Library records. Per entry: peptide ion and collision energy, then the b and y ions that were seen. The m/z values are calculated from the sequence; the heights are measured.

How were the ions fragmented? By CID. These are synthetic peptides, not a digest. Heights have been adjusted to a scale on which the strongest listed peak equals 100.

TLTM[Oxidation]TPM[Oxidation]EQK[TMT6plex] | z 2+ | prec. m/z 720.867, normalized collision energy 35
"316.187","2.0" b3
"376.276","22.0" y1
"439.236","12.0" y5 2+
"463.222","5.0" b4
"489.760","8.0" y6 2+
"504.334","10.0" y2
"563.278","17.0" y7 2+
"564.270","21.0" b5
"613.802","100.0" y8 2+
"633.377","7.0" y3
"661.323","2.0" b6
"670.344","3.0" y9 2+
"780.412","3.0" y4
"877.465","95.0" y5
"937.401","2.0" b8
"978.513","29.0" y6
"1065.459","7.0" b9
"1125.548","2.0" y7
"1226.596","2.0" y8

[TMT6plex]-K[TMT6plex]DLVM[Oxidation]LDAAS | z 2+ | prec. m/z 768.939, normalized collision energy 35
"531.325","10.5" b5 2+
"587.428","11.6" b1
"623.271","1.2" y6
"645.381","100.0" b7 2+
"680.899","84.9" b8 2+
"702.455","20.9" b2
"716.418","70.9" b9 2+
"815.539","2.3" b3
"914.608","9.3" b4
"1061.643","2.3" b5
"1174.727","1.2" b6

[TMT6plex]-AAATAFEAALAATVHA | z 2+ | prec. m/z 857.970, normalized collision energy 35
"301.207","6.0" b1
"326.182","2.0" y3
"372.244","1.0" b2
"427.230","3.0" y4
"443.282","3.0" b3
"498.267","6.0" y5
"544.329","5.0" b4
"569.304","5.0" y6
"586.309","3.0" y12 2+
"615.366","11.0" b5
"672.351","6.0" y14 2+
"682.388","6.0" y7
"707.870","4.0" y15 2+
"753.425","5.0" y8
"762.435","9.0" b6
"813.446","100.0" b15 2+
"824.462","8.0" y9
"891.477","7.0" b7
"953.505","3.0" y10
"962.514","9.0" b8
"1033.552","16.0" b9
"1100.573","4.0" y11
"1146.636","12.0" b10
"1171.611","2.0" y12
"1217.673","17.0" b11
"1272.658","6.0" y13
"1288.710","8.0" b12
"1343.695","2.0" y14
"1389.758","3.0" b13
"1414.733","3.0" y15

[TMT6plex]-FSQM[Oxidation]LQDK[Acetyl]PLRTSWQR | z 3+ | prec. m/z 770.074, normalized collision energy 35
"377.239","2.0" b1
"464.271","1.0" b2
"473.764","2.0" y7 2+
"489.257","1.0" y3
"522.291","3.0" y8 2+
"576.289","2.0" y4
"592.329","3.0" b3
"607.344","100.0" y9 2+
"664.857","1.0" y10 2+
"677.337","3.0" y5
"728.886","3.0" y11 2+
"738.392","10.0" b10 2+
"739.365","3.0" b4
"785.428","2.0" y12 2+
"816.443","2.0" b11 2+
"852.449","1.0" b5
"910.482","2.0" b13 2+
"922.975","2.0" y14 2+
"946.522","1.0" y7
"966.491","4.0" y15 2+
"980.507","2.0" b6
"1003.522","3.0" b14 2+
"1043.574","6.0" y8
"1067.551","7.0" b15 2+
"1095.534","16.0" b7
"1213.680","1.0" y9
"1265.640","1.0" b8

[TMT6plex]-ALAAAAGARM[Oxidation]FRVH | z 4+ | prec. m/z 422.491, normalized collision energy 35
"156.077","1.0" y1
"279.661","2.0" y4 2+
"301.207","1.0" b1
"354.187","33.0" y9 3+
"401.545","26.0" y11 3+
"414.291","9.0" b2
"466.748","5.0" y7 2+
"478.273","2.0" b12 3+
"485.328","35.0" b3
"495.259","100.0" y8 2+
"511.296","7.0" b13 3+
"530.777","63.0" y9 2+
"556.366","49.0" b4
"558.315","4.0" y4
"566.296","70.0" y10 2+
"601.814","20.0" y11 2+
"627.403","26.0" b5
"637.333","2.0" y12 2+

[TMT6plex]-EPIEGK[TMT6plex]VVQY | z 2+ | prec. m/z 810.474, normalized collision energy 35
"310.140","1.0" y2
"359.213","42.0" b1
"456.266","2.0" b2
"556.839","14.0" b6 2+
"569.350","6.0" b3
"606.374","43.0" b7 2+
"631.371","7.0" y9 2+
"655.908","65.0" b8 2+
"698.392","23.0" b4
"719.937","100.0" b9 2+
"755.414","2.0" b5
"865.534","2.0" y5
"922.556","31.0" y6
"1051.599","9.0" y7
"1112.672","2.0" b6
"1164.683","2.0" y8
"1211.740","3.0" b7
"1261.735","73.0" y9
"1310.808","3.0" b8

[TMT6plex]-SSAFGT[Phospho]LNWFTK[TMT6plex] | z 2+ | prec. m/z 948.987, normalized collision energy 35
"317.202","5.3" b1
"376.276","70.2" y1
"404.234","8.8" b2
"475.271","24.6" b3
"477.323","22.8" y2
"609.810","1.8" y7 2+
"622.340","21.1" b4
"624.392","40.4" y3
"638.320","5.3" y8 2+
"679.361","70.2" b5
"711.855","14.0" y9 2+
"747.373","15.8" y10 2+
"790.889","22.8" y11 2+
"810.471","40.4" y4
"860.375","19.3" b6
"924.514","66.7" y5
"973.459","5.3" b7
"1037.598","100.0" y6
"1087.502","15.8" b8
"1218.612","3.5" y7
"1273.582","10.5" b9
"1275.634","8.8" y8
"1420.650","5.3" b10
"1422.702","10.5" y9
"1493.739","7.0" y10
"1521.698","15.8" b11
"1580.771","7.0" y11

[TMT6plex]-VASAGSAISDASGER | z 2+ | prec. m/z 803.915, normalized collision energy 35
"329.239","23.0" b1
"361.183","2.0" y3
"400.276","19.0" b2
"448.215","3.0" y4
"487.308","22.0" b3
"519.252","100.0" y5
"558.345","14.0" b4
"615.366","10.0" b5
"634.279","5.0" y6
"639.800","3.0" y14 2+
"702.398","15.0" b6
"721.311","14.0" y7
"773.435","28.0" b7
"834.395","9.0" y8
"886.520","26.0" b8
"905.432","10.0" y9
"973.552","8.0" b9
"992.464","8.0" y10
"1049.486","28.0" y11
"1088.578","83.0" b10
"1120.523","16.0" y12
"1159.616","8.0" b11
"1207.555","29.0" y13
"1246.648","5.0" b12
"1278.592","48.0" y14
"1303.669","2.0" b13
"1432.712","15.0" b14